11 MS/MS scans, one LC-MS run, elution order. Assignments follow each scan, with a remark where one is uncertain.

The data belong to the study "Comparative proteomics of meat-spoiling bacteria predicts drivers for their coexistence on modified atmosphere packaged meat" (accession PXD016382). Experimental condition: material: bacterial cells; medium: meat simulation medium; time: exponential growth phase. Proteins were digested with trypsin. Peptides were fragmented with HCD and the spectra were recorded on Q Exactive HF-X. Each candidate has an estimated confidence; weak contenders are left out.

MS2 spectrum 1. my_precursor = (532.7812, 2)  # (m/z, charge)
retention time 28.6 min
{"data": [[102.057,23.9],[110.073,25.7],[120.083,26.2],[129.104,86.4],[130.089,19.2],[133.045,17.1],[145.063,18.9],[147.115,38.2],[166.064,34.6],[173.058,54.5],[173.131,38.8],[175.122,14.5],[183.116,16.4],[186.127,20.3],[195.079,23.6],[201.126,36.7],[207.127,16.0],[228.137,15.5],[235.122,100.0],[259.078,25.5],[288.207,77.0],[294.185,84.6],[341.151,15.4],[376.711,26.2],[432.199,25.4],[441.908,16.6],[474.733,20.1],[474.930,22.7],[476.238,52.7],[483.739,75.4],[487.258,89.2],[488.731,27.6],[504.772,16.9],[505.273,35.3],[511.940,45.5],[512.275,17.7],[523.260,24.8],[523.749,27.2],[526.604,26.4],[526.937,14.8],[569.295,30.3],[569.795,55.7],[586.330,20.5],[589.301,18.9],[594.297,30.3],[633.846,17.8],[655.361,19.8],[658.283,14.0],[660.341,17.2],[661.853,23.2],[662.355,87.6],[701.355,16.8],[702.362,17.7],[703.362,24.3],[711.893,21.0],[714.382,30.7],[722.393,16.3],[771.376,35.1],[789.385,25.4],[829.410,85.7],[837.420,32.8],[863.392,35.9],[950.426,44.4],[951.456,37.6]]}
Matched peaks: y1 +K (147.115) | y2 +F (294.185) | y4 +ND (523.260) | y5 +A (594.297) | y6 +K (722.393) | y7 +D (837.420) | y8++ +N (476.238) | b2 +IN (228.137) | b7 (771.376) | y1-H2O (129.104) | y1-NH3 (130.089) | Imm-F (120.083)
Ranked matches:
* INDKANDFK (99%)
Formula: C46H73N13O16
Theoretical neutral mass: 1063.5298 Da
Matched intensity: 21%
Bonds covered: 7 of 8
Observed mass: 1063.548 Da
Peptide ends: one end was not made by the enzyme

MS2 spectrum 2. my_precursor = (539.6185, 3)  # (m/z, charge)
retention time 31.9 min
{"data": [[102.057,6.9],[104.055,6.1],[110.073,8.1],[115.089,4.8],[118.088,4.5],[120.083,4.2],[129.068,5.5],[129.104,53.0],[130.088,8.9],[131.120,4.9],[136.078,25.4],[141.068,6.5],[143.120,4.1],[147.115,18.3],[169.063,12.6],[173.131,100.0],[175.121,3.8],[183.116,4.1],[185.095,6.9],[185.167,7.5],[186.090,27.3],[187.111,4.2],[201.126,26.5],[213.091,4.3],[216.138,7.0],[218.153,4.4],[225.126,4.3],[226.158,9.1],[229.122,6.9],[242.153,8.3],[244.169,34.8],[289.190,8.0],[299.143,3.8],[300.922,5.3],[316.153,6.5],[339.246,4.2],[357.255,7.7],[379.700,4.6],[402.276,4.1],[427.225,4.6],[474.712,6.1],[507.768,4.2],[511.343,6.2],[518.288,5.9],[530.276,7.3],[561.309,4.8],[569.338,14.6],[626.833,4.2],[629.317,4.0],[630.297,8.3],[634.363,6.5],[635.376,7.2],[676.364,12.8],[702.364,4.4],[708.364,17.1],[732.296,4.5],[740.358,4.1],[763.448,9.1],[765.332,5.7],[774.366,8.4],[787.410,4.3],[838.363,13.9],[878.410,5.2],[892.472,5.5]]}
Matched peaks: y1 +K (147.115) | y2 +P (244.169) | y3 +L (357.255) | y5 +PD (569.338) | y7 +AM(+15.99) (787.410) | y11++ (626.833) | y12++ +Y (708.364) | b2 +SI (201.126) | b6++ (379.700) | b11++ (630.297) | y1-H2O (129.104) | y1-NH3 (130.088) | y2-H2O (226.158) | y3-H2O (339.246) | y12-CH4SO++ (676.364) | b2-H2O (183.116) | a2 (173.131) | internal PD-CO (185.095) | internal PD (213.091) | internal DL (229.122) | Imm-E (102.057) | Imm-M (104.055) | Imm-H (110.073) | Imm-Y (136.078)
Ranked matches:
* SIYKEHAAM(+15.99)PDLPK via the M+1 peak (99%)
Formula: C72H114N18O22S
Theoretical neutral mass: 1614.8076 Da
Matched intensity: 60%
Bonds covered: 8 of 13
Observed mass: 1615.834 Da (M+1 peak)

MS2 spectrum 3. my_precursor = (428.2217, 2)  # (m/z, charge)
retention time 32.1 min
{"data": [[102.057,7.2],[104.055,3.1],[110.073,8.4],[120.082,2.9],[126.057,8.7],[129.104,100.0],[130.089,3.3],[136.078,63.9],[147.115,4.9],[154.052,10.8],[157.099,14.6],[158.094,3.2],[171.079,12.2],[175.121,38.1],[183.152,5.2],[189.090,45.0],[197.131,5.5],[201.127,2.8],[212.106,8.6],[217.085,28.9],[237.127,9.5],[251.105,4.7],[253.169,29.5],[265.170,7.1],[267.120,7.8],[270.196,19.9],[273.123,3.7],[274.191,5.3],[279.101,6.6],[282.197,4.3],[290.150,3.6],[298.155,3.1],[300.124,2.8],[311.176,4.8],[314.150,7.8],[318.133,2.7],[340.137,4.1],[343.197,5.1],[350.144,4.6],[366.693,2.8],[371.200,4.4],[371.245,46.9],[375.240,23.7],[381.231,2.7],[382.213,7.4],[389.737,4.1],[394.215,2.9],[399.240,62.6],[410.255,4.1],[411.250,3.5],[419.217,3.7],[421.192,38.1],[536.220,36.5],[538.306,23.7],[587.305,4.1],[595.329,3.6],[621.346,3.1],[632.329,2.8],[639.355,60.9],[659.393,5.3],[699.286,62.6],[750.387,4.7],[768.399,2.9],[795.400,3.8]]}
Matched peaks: y1 +R (175.121) | y2 +V (274.191) | y3 +T (375.240) | y4 +Y (538.306) | y5 +T (639.355) | y6 +E (768.399) | b2 +SE (217.085) | b3 +T (318.133) | y1-NH3 (158.094) | y5-H2O (621.346) | y5-H2O++ (311.176) | y6-H2O (750.387) | b3-H2O (300.124) | a2 (189.090) | precursor-H2O++ (419.217) | Imm-E (102.057) | Imm-Y (136.078)
Ranked matches:
* SETYTVR (99%)
Formula: C36H58N10O14
Theoretical neutral mass: 854.4134 Da
Matched intensity: 35%
Bonds covered: 6 of 6
Observed mass: 854.429 Da
Peptide ends: one end was not made by the enzyme

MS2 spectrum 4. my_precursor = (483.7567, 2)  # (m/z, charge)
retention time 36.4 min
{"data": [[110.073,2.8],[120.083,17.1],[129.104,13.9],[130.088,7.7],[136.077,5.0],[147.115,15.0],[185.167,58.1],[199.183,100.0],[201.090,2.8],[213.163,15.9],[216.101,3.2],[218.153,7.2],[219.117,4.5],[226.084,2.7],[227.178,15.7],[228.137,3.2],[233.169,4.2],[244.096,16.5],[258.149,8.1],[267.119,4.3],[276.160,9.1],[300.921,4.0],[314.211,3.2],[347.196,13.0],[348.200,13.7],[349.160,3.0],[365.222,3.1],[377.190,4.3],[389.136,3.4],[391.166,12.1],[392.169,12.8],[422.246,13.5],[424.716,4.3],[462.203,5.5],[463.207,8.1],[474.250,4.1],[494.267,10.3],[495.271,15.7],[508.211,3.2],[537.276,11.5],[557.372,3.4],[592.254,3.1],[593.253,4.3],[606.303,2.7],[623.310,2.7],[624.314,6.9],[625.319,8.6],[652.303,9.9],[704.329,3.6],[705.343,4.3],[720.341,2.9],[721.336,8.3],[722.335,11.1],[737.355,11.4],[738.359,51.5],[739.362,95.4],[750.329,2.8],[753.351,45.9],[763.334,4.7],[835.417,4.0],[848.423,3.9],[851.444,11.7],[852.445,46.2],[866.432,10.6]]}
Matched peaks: y1 +K (147.115) | y2 +A (218.153) | y3 +F (365.222) | y4 +G (422.246) | y5 +D (537.276) | y6 +D (652.303) | y7 +T (753.351) | y8 +L (866.432) | b2 +VL (213.163) | b3 +T (314.211) | y1-H2O (129.104) | y1-NH3 (130.088) | y3-NH3 (348.200) | y8-H2O (848.423) | y8-H2O++ (424.716) | a2 (185.167) | precursor-H2O++ (474.250) | internal TDDG (389.136) | internal DGFA (391.166) | Imm-F (120.083)
Ranked matches:
* VLTDDGFAK via the M+1 peak (99%)
Formula: C43H68N10O15
Theoretical neutral mass: 964.4866 Da
Matched intensity: 33%
Bonds covered: 8 of 8
Observed mass: 965.499 Da (M+1 peak)

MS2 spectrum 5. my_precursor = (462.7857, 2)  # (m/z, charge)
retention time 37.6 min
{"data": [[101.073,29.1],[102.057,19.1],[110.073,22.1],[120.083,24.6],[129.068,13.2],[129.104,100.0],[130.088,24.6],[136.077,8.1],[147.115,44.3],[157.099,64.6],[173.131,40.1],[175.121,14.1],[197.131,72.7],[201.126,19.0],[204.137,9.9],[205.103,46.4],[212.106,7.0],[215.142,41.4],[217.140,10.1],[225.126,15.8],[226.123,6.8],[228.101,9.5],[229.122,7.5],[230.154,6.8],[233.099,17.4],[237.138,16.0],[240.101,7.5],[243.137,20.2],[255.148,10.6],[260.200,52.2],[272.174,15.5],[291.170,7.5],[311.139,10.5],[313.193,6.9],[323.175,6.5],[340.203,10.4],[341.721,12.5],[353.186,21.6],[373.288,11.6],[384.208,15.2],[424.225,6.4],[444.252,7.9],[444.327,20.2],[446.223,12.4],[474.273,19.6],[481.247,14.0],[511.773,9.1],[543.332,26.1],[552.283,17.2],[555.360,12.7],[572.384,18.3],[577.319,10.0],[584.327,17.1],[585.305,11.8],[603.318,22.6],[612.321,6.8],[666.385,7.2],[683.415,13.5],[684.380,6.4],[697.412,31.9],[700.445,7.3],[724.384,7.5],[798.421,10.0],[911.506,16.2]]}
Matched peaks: y1 +K (147.115) | y2 +L (260.200) | y3 +I (373.288) | y4 +A (444.327) | y5 +Q (572.384) | y6 +Q (700.445) | b2 +(-18.01)-EI (225.126) | b3 +Q (353.186) | b4 +Q (481.247) | b5 +A (552.283) | y1-H2O (129.104) | y1-NH3 (130.088) | y5-NH3 (555.360) | y6-NH3 (683.415) | a2 (197.131) | internal QAI (313.193) | Imm-Q (101.073) | Imm-E (102.057)
Ranked matches:
* (-18.01)-EIQQAILK (75%)
Observed mass: 923.557 Da

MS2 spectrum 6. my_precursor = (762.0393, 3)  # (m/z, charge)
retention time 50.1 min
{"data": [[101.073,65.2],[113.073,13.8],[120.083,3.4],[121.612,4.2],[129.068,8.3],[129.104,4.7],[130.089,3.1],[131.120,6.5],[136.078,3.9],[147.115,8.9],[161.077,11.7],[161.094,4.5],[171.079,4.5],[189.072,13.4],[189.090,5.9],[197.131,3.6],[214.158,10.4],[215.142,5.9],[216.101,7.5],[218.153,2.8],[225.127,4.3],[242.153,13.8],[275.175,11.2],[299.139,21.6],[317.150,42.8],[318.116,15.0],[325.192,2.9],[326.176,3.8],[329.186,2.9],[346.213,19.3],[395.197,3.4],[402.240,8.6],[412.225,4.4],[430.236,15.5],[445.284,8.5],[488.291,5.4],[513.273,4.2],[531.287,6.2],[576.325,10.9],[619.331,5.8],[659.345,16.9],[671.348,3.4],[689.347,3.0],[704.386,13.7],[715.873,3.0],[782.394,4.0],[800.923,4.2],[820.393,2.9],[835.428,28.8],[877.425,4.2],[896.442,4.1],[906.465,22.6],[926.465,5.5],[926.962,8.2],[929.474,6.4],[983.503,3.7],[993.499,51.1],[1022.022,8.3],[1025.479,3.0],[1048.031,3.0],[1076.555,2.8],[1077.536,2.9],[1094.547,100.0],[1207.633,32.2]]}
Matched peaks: y1 +K (147.115) | y5 (488.291) | y6 +M (619.331) | y7 +Y (782.394) | y8 +N (896.442) | y9 +E (1025.479) | y15++ (877.425) | y16++ +V (926.962) | y17++ +I (983.503) | b2 +GM (189.072) | b3 +E (318.116) | y1-H2O (129.104) | y1-NH3 (130.089) | a2 (161.077) | Imm-Q (101.073) | Imm-Y (136.078)
Ranked matches:
* GMEIVEN(+0.98)QKDLENYMGNAVK via the M+1 peak (70%)
* GMEIVENQ(+0.98)KDLENYMGNAVK via the M+1 peak (20%)
Observed mass: 2283.096 Da (M+1 peak)

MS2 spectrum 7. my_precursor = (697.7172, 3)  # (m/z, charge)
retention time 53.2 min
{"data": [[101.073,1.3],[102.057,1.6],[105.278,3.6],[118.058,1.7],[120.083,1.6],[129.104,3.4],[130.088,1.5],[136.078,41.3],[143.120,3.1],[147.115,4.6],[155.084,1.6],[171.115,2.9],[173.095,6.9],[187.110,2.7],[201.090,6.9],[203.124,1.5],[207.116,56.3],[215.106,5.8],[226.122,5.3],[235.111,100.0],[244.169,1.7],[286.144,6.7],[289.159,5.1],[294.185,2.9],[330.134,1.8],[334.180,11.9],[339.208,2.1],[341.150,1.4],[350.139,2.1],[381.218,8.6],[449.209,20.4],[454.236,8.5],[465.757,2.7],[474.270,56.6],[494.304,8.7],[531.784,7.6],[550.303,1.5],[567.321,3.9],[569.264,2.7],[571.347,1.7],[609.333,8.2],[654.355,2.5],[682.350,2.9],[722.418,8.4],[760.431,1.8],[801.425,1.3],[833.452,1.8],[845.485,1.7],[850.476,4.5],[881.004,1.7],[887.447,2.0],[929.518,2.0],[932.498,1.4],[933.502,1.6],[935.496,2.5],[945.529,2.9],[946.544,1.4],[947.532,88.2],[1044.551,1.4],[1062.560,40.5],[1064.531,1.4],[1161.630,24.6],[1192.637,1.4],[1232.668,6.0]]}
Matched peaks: y1 +K (147.115) | y8 (935.496) | y9 +E (1064.531) | y10 +K (1192.637) | y13++ +TLI (760.431) | y15++ +GI (845.485) | y16++ +A (881.004) | y17++ +E (945.529) | b2 +AE (201.090) | b3 +E (330.134) | y1-H2O (129.104) | y1-NH3 (130.088) | a2 (173.095) | Imm-E (102.057) | Imm-F (120.083)
Ranked matches:
* AEEAGITLIKEPFNELSTK via the M+1 peak (90%)
Formula: C93H152N22O32
Theoretical neutral mass: 2089.0943 Da
Matched intensity: 7%
Bonds covered: 8 of 18
Observed mass: 2090.130 Da (M+1 peak)

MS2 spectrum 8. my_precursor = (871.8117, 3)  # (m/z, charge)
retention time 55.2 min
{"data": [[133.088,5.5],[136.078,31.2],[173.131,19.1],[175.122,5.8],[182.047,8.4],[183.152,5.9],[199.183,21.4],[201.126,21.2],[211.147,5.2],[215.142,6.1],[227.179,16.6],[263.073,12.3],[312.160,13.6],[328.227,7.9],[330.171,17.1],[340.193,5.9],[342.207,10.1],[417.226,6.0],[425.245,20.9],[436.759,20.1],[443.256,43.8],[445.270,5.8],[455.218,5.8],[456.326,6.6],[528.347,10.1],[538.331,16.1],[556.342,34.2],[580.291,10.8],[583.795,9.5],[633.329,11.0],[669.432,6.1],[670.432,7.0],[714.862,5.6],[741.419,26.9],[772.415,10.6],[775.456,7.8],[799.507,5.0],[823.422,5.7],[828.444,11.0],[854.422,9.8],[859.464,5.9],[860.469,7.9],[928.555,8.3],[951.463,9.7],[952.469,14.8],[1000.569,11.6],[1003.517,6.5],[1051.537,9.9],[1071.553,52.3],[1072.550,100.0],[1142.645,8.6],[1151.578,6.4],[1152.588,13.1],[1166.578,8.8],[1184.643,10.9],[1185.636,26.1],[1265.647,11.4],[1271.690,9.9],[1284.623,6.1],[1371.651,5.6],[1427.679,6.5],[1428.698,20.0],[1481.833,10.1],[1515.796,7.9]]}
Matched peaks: y1 +R (175.122) | y6 (775.456) | y7++ +P (436.759) | y8 +Q (1000.569) | b9 (1003.517) | b10 +Y (1166.578) | b10++ (583.795) | b11 +V (1265.647) | b11++ (633.329) | b12++ +Y (714.862) | Imm-Y (136.078)
Ranked matches:
* YMRPVVEAGYVYIAQPPLYQVR via the M+1 peak (90%)
Formula: C123H186N30O31S
Theoretical neutral mass: 2611.3621 Da
Matched intensity: 15%
Bonds covered: 8 of 21
Observed mass: 2612.413 Da (M+1 peak)

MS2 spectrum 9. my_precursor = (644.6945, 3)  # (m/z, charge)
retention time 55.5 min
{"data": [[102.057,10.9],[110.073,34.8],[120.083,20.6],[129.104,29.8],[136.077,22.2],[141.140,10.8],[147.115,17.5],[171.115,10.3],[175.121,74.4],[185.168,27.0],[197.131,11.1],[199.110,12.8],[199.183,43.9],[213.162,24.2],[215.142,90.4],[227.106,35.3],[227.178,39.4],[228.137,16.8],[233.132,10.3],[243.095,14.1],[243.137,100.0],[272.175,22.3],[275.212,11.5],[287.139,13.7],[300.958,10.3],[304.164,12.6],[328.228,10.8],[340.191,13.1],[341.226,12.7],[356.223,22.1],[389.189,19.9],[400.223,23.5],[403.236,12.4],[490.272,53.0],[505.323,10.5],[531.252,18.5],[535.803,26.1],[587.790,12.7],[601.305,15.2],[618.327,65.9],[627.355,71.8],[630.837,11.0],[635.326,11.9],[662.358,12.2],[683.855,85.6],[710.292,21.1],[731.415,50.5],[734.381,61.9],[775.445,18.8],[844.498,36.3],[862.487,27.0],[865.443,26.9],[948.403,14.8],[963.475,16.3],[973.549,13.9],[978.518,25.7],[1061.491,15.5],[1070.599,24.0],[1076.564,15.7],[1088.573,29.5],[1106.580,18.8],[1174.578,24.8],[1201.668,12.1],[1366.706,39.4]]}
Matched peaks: y1 +R (175.121) | y2 +E (304.164) | y3 +V (403.236) | y4 +S (490.272) | y5 +Q (618.327) | y6 +L (731.415) | y7 +L (844.498) | y8 +E (973.549) | y9 +P (1070.599) | y9++ (535.803) | b6 (662.358) | b7 +L (775.445) | b8 +S (862.487) | b10 +PE (1088.573) | b11 +L (1201.668) | y2-NH3 (287.139) | y5-NH3 (601.305) | y11-NH3++ (627.355) | internal PEL (340.191) | internal ELL (356.223) | Imm-E (102.057) | Imm-F (120.083)
Ranked matches:
* KFSELGLSPELLQSVER (99%)
Formula: C86H142N22O28
Theoretical neutral mass: 1931.0364 Da
Matched intensity: 37%
Bonds covered: 11 of 16
Observed mass: 1931.062 Da
Peptide ends: one end was not made by the enzyme

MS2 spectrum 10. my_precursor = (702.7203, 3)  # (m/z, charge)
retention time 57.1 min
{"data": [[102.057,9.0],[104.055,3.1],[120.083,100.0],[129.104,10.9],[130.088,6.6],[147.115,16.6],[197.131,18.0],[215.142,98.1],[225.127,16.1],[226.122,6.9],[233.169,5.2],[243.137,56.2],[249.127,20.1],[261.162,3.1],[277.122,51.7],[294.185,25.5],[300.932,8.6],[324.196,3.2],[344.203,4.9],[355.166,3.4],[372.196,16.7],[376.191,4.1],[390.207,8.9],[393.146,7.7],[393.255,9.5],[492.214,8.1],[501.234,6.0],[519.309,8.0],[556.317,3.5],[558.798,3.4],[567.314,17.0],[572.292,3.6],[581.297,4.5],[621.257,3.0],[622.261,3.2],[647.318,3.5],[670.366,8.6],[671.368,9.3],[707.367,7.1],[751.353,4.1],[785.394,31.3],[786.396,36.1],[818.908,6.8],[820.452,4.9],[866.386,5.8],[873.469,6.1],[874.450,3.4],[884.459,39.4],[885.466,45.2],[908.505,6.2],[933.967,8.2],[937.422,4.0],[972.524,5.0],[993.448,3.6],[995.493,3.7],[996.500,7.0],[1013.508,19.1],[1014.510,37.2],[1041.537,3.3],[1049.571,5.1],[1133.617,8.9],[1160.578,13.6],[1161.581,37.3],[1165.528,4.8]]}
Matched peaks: nothing assigned
Ranked matches: unknown
Observed mass: 2105.139 Da

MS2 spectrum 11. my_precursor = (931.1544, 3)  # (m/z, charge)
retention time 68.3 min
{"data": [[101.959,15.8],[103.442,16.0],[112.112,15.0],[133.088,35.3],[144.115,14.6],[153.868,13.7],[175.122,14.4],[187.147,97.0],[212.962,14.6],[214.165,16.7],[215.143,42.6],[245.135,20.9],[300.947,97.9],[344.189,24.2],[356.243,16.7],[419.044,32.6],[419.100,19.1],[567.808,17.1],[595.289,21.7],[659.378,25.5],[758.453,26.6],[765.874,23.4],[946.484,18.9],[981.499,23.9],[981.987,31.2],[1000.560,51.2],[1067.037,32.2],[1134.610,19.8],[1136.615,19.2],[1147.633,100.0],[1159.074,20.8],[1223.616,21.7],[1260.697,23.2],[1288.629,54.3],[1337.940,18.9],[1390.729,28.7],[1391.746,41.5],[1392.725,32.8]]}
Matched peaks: y1 +R (175.122) | y5 (659.378) | y6 +V (758.453) | y8 +NQ (1000.560) | y9 +F (1147.633) | y10 +L (1260.697) | b2 +TI (215.143) | b3 +E (344.189) | b8 (946.484) | b10++ +NE (595.289) | b11 +V (1288.629) | b13++ +NQ (765.874) | a2 (187.147)
Ranked matches:
* TIEC(+57.02)SNKINEVNQLFNQVEEILR via the M+1 peak (90%)
Formula: C119H196N34O41S
Theoretical neutral mass: 2789.4018 Da
Matched intensity: 45%
Bonds covered: 11 of 22
Observed mass: 2790.441 Da (M+1 peak)